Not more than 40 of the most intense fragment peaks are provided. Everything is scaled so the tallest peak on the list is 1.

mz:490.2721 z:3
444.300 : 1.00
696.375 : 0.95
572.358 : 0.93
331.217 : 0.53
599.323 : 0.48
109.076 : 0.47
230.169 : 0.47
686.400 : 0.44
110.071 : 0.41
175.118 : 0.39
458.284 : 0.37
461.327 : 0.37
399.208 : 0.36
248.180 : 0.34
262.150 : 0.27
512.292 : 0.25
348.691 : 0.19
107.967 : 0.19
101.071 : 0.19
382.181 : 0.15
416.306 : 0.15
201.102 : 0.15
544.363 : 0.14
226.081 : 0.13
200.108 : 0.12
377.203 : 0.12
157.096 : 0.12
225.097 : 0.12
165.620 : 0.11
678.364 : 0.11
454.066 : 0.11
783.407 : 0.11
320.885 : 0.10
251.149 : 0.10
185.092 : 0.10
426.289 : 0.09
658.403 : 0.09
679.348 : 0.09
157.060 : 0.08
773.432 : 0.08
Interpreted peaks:
101.07  imm(Q)
110.07  imm(H)
157.10  int. SP-CO
175.12  y1
185.09  int. SP
200.11  y3^2+
225.10  int. HS
230.17  tag ion
251.15  int. LH
262.15  y2
331.22  b1
348.69  y6^2+
382.18  y3-NH3
399.21  y3
416.31  a2
426.29  b2-H2O
444.30  b2
512.29  y4
544.36  a3
572.36  b3
599.32  y5
658.40  a4
678.36  y6-H2O
679.35  y6-NH3
686.40  b4
696.38  y6
773.43  b5
783.41  y7
Proposed peptide: (tmt)-TLQNSPSLHSR
Est. probability: 99%
Molecular formula: C59[13C]4H106N19[15N]O20 | Theoretical neutral mass: 1467.7997 Da | Cleavages seen: 10 of 10 | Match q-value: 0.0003 | Protein's organism: Mus musculus | Residues whose order the peaks leave open: none

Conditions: Source organism: Mus musculus. The peptides result from digestion with trypsin. Mass spectrometer Q Exactive Plus, fragmentation HCD.